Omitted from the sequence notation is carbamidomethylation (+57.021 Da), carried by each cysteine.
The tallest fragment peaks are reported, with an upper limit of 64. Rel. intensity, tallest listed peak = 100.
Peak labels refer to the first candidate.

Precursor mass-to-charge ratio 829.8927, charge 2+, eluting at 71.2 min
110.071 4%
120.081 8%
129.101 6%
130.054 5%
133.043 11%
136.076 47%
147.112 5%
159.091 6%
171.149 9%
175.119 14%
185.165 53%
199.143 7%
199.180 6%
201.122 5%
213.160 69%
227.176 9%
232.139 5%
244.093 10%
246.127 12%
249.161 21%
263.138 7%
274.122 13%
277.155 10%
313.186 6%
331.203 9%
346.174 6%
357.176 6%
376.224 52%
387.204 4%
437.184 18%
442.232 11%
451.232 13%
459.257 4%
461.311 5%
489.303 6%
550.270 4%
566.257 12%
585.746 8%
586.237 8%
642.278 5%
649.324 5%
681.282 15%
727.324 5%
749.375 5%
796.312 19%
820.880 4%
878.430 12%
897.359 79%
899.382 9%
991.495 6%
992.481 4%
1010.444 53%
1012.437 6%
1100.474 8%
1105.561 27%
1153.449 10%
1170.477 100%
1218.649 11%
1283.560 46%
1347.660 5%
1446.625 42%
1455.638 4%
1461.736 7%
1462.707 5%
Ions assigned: 175.119 [y1]; 451.232 [y3]; 566.257 [y4]; 681.282 [y5]; 796.312 [y6]; 897.359 [y7]; 1010.444 [y8]; 1170.477 [y9]; 585.746 [y9 2+]; 1283.560 [y10]; 642.278 [y10 2+]; 1446.625 [y11]; 213.160 [b2]; 376.224 [b3]; 489.303 [b4]; 1153.449 [y9-NH3]; 185.165 [a2]; 461.311 [a4]; 820.880 [precursor-H2O 2+]; 246.127 [int(LC-CO)]; 249.161 [int(YL-CO)]; 263.138 [int(VY)]; 274.122 [int(LC)]; 277.155 [int(YL)]; 387.204 [int(LCI)]; 437.184 [int(YLC)]; 550.270 [int(YLCI)]; 120.081 [imm F]; 133.043 [imm C(cam)]; 136.076 [imm Y]
First choice: IVYLCITDDDFER 99%
Modifications: only the fixed ones | Chemical formula: C73H111N17O25S | Mass error: +3.1 ppm | Bonds covered: 10 of 12 | Organism: Mus musculus

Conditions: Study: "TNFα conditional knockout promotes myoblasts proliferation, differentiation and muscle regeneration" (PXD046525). The biological source of the sample is Mus musculus. The digesting enzyme was trypsin. The spectra come from Orbitrap Exploris 480, and fragmentation was by HCD.